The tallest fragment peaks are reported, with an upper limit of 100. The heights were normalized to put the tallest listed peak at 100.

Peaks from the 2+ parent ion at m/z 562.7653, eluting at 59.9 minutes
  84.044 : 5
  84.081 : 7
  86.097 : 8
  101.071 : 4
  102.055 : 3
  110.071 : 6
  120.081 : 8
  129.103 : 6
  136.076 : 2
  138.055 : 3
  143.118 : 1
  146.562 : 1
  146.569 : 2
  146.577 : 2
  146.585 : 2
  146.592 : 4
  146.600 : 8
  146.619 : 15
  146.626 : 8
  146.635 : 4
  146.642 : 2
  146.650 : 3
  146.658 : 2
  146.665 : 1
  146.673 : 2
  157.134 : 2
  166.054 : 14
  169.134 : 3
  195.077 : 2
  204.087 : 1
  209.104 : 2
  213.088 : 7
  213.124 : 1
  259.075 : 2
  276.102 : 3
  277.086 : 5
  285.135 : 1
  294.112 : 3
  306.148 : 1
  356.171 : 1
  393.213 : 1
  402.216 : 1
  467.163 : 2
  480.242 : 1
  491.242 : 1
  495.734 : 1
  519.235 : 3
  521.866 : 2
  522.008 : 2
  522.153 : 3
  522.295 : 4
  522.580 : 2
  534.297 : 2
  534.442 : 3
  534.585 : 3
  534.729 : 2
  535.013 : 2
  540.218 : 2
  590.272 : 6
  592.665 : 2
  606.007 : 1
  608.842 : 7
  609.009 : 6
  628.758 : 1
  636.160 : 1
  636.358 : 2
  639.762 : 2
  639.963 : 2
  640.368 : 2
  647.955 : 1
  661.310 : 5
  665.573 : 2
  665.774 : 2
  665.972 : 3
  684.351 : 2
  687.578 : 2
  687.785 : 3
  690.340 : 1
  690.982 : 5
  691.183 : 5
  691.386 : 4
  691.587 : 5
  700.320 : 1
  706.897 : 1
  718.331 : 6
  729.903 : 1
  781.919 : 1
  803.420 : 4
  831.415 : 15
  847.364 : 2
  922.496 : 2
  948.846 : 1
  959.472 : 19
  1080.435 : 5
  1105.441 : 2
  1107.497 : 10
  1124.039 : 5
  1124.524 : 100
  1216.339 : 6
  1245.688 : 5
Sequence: FSFHAAGLQM[Oxidation]
P(correct): 99%
Formula: C51H73N13O14S
Backbone bonds with an ion: 6 of 9
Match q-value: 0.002
Organism: Homo sapiens
Observed mass: 1123.516 Da
Fragment matches: 84.04 [imm Q-NH3]; 86.10 [imm L/I]; 101.07 [imm Q]; 102.06 [y1-CH4SO]; 110.07 [imm H]; 120.08 [imm F]; 166.05 [y1]; 276.10 [y2-H2O]; 277.09 [y2-NH3]; 294.11 [y2]; 356.17 [int(FHA)]; 480.24 [b9^2+]; 491.24 [a4]; 519.24 [b4]; 590.27 [b5]; 661.31 [b6]; 690.34 [a7]; 700.32 [b7-H2O]; 718.33 [b7]; 803.42 [a8]; 831.42 [b8]; 959.47 [b9]; 1124.52 [prec]

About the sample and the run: The sample was taken from Homo sapiens. Sample details: run type: fraction series; strain: SK-N-MC expressing HLA-A*02:01; material: cells; health: Ewing sarcoma; treatment: untreated; extract: HLA class I peptides (bb7.2 immunoprecipitation); fraction: 6. These are peptides measured without any protease digest. MS used: Orbitrap Fusion.